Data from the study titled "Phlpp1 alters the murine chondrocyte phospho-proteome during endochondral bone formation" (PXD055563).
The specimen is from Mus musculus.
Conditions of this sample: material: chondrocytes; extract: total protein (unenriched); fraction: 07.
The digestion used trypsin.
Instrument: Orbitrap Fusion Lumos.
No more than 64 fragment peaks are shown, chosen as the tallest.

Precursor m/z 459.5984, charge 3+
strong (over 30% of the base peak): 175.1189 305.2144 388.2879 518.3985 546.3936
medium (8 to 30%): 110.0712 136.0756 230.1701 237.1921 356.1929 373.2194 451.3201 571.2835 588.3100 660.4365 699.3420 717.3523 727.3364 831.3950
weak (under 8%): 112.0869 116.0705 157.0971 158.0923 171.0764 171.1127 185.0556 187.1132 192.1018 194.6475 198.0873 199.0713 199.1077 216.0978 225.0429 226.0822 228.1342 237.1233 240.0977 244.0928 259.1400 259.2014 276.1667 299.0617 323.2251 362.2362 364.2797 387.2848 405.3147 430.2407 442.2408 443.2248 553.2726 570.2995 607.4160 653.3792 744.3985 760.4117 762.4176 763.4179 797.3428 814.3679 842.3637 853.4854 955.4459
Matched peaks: immonium R-NH3 = 112.0869, y(1)-NH3 = 158.0923, internal PT-CO = 171.1127, y(1) = 175.1189, y(3) 2+ = 187.1132, internal QS-H2O = 198.0873, internal PT = 199.1077, internal QS = 216.0978, internal NE-H2O = 226.0822, internal LN = 228.1342, internal NE = 244.0928, y(2)-NH3 = 259.1400, y(2) = 276.1667, whole tag = 305.2144, y(3)-NH3 = 356.1929, y(3) = 373.2194, a(1) = 405.3147, y(4)-H2O = 442.2408, y(4)-NH3 = 443.2248, a(2) = 518.3985, b(2) = 546.3936, y(5)-H2O = 570.2995, y(5)-NH3 = 571.2835, y(5) = 588.3100, b(3) = 660.4365, y(6)-H2O = 699.3420, y(6) = 717.3523, y(7)-NH3 = 814.3679, y(7) = 831.3950
Interpretation: K(+304.21)LNEQSPTR, probability 85%; else (+304.21)-KLNEQSPTR, probability 5%
Mods: a TMTpro tag on K1 | Chemical formula: C52[13C]7H102N16[15N]2O19 | Precursor mass error: -0.8 ppm | Matched intensity: 67% | Cleavages seen: 6 of 8 | Neutral mass: 1375.773 Da | Order taken from the database: K1-L2, Q5-S6